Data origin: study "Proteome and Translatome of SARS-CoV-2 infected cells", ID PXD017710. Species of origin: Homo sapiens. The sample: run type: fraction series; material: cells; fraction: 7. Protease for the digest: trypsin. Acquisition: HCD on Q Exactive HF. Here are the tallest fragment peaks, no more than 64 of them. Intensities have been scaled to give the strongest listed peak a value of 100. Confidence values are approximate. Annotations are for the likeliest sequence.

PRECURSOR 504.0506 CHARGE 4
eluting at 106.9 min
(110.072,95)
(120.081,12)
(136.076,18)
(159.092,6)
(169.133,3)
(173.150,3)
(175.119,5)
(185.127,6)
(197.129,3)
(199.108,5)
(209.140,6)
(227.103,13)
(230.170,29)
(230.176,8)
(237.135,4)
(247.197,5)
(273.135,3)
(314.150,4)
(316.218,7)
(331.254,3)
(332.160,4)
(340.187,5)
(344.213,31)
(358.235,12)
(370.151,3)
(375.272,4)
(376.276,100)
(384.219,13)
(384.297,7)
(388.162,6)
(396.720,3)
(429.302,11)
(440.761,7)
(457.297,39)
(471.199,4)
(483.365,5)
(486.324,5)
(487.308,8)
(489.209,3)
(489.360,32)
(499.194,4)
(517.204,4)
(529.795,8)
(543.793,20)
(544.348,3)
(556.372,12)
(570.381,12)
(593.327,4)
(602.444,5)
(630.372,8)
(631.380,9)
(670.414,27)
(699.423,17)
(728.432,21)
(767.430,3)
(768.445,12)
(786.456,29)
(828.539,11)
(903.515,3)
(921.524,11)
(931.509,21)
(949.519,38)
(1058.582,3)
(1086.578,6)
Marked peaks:
H immonium	110.072
Y immonium	136.076
internal-VP-CO	169.133
internal-VP	197.129
internal-PE-CO	199.108
internal-HV-CO	209.140
internal-PE	227.103
whole tag	230.170
internal-HV	237.135
a1	316.218
internal-PEL	340.187
b1	344.213
internal-SYH-H2O	370.151
y1	376.276
internal-SYH	388.162
a2	429.302
b2	457.297
y2	489.360
internal-ESYH	517.204
b7++	543.793
b3	570.381
b8++	593.327
y3	602.444
b4	699.423
b5-H2O	768.445
b5	786.456
y5	828.539
a6	921.524
b6-H2O	931.509
b6	949.519
a7	1058.582
b7	1086.578
Proposed sequence: [+229.1629]-NLLESYHVPELIK[+229.1629], 99%
Mods: a TMT 6/10/11-plex tag on the N-terminus and a TMT 6/10/11-plex tag on K13
Theoretical neutral mass: 2012.1712 Da
Share of listed intensity explained: 73%
Bonds covered: 11 of 12
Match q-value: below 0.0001
Source protein: Leucine-rich PPR motif-containing protein, mitochondrial (LRPPRC, P42704)
Position in protein: 628-640
Residues the ladder does not order: P9-E10